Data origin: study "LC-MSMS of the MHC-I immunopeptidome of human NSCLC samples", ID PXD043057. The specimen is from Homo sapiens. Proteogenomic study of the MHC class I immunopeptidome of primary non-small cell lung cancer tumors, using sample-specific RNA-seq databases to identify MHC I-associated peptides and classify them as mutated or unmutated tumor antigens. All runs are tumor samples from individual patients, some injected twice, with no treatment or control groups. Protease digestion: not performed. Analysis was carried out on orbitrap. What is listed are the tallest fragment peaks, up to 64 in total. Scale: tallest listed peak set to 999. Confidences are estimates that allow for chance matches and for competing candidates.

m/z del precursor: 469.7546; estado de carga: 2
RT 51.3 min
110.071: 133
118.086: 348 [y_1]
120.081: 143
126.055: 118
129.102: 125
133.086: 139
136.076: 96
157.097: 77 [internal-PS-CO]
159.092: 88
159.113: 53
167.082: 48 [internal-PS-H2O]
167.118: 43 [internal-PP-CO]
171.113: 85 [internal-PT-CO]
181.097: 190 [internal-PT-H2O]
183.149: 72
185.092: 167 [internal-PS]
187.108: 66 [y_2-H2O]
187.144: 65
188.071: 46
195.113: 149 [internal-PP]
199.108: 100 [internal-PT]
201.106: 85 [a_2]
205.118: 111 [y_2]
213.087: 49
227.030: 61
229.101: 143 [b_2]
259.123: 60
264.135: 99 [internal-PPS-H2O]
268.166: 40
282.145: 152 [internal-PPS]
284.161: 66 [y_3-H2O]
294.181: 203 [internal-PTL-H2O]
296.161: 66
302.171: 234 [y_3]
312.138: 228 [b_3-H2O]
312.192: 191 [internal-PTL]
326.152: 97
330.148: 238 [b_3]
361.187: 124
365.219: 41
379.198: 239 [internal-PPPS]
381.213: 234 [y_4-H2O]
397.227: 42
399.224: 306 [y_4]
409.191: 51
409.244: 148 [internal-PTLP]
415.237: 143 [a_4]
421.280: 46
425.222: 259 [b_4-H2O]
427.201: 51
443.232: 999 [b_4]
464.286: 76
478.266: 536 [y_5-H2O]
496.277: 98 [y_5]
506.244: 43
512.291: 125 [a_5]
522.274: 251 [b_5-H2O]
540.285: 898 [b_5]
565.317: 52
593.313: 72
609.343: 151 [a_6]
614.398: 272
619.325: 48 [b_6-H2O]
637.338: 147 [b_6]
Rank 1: MPTLPPPSV
Match confidence: high
Elemental formula: C43H71N9O12S | Mass error: +0.4 ppm | Cleavages seen: 7 of 8 | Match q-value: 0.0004 | Protein: SWI/SNF-related matrix-associated actin-dependent regulator of chromatin subfamily A member 4 (SMARCA4, P51532) | Residues: 217-225 | Observed mass: 937.495 Da | Stretches of unproven order: M1-P2